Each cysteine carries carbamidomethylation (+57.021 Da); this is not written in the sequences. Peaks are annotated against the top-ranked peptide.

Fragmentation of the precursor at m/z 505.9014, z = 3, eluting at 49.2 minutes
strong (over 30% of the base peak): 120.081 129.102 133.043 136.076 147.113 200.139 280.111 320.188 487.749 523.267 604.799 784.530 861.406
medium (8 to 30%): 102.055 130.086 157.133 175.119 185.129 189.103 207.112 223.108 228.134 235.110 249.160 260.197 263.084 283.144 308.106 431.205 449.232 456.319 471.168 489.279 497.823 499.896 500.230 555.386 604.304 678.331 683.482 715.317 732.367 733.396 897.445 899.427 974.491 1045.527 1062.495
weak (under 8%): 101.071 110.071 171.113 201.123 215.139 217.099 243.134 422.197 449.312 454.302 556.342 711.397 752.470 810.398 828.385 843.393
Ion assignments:
m/z 147.113: y1+
m/z 489.279: y4+
m/z 604.304: y5+
m/z 732.367: y6+
m/z 861.406: y7+
m/z 431.205: y7++
m/z 974.491: y8+
m/z 487.749: y8++
m/z 1045.527: y9+
m/z 523.267: y9++
m/z 604.799: y10++
m/z 678.331: y11++
m/z 308.106: b2+
m/z 471.168: b3+
m/z 129.102: y1-H2O+
m/z 130.086: y1-NH3+
m/z 843.393: y7-H2O+
m/z 422.197: y7-H2O++
m/z 133.043: a1+
m/z 280.111: a2+
m/z 499.896: prec-H2O+++
m/z 500.230: prec-NH3+++
m/z 157.133: internal AL-CO
m/z 185.129: internal AL
m/z 215.139: internal LE-CO
m/z 243.134: internal LE
m/z 101.071: Q immonium
m/z 102.055: E immonium
m/z 120.081: F immonium
m/z 136.076: Y immonium
Possible identities:
1. CFYALEQDRADK	99%
Formula: C65H98N18O22S
Precursor error: -0.0 ppm
Explained intensity: 63%
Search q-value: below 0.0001
Another precursor seems to contribute: NLTKVPVLK (2+, m/z 506.33): b2+ 228.134, y2+ 260.197, y4+ 456.319, y5+ 555.386, b5+ 556.342, y6+ 683.482, b7+ 752.470, y7+ 784.530

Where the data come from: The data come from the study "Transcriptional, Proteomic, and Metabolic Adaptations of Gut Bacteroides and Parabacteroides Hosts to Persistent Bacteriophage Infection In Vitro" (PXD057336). Digestion: trypsin. Fragment spectra were generated by HCD and measured on Orbitrap Exploris 480.